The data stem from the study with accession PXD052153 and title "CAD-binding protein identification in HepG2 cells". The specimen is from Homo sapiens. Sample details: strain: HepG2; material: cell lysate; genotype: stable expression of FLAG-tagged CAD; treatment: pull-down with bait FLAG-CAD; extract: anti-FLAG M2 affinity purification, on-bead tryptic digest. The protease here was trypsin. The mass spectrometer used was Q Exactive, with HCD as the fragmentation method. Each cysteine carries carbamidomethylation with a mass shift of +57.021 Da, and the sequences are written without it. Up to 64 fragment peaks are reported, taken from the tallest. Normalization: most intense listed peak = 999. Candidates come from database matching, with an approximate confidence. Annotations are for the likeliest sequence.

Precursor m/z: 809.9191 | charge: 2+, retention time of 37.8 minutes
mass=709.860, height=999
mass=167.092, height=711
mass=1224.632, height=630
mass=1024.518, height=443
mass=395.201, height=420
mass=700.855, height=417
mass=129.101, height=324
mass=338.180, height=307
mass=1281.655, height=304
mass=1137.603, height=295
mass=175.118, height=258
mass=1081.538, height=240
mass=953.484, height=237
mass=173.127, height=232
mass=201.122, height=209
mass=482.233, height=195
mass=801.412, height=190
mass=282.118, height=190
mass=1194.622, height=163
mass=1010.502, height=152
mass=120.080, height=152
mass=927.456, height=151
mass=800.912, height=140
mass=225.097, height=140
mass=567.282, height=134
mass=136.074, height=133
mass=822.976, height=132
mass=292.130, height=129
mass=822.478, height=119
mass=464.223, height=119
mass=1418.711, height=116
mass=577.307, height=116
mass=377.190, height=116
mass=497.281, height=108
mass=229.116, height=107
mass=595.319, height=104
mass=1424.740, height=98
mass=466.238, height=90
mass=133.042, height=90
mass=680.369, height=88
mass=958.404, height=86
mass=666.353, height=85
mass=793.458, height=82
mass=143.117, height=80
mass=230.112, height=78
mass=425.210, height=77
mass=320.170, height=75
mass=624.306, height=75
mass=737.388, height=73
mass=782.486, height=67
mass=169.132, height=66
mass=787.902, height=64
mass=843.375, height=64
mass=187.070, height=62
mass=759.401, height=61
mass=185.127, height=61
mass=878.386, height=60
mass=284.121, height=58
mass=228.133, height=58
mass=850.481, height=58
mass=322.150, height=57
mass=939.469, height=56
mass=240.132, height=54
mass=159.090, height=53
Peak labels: none made
Candidates: none found